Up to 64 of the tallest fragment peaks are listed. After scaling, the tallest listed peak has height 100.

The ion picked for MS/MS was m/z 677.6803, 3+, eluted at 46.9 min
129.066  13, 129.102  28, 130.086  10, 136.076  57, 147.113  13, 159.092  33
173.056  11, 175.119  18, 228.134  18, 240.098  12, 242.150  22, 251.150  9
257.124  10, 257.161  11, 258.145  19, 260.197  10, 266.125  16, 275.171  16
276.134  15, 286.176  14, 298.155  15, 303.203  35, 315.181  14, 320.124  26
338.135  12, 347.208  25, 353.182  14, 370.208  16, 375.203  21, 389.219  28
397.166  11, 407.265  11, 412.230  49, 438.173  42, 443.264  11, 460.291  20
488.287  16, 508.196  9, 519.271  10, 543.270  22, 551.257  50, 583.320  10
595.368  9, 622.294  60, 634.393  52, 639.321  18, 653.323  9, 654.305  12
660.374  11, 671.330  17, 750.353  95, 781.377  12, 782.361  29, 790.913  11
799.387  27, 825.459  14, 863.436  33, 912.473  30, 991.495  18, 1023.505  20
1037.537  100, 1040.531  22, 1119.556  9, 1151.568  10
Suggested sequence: [+43.0058]-EQHLAQLQQLQQMHQK
How sure: high
Modified residues: carbamylation on the N-terminus | Precursor error: +3.7 ppm | Matched intensity: 52% | Protein's organism: Homo sapiens | Observed mass: 2030.019 Da | Residues the ladder does not order: Q2-H3
Peak assignments: y1-H2O (129.102); y1-NH3 (130.086); y1 (147.113); b1 (173.056); int. QL (242.150); int. HL (251.150); int. QQ (257.124); y2-H2O (257.161); y2-NH3 (258.145); int. QH (266.125); y2 (275.171); b4²⁺ (276.134); int. QLQ (370.208); int. QMH (397.166); y3 (412.230); b3 (438.173); y4 (543.270); b4 (551.257); b5 (622.294); y5-NH3 (654.305); y5 (671.330); b6 (750.353); y6-NH3 (782.361); y6 (799.387); b7 (863.436); y7 (912.473); b8 (991.495); y8-NH3 (1023.505); y8 (1040.531); b9 (1119.556); y9-NH3 (1151.568)

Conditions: Taxon: Homo sapiens. Experimental condition: clinical group: histologically normal; time: adult; material: CD4+ T cells; extract: basic reversed-phase peptide fractionation; method: basic reversed-phase fractionation, LTQ Orbitrap Elite; fraction: 12. Digestion: trypsin. Precursor fragmentation: HCD.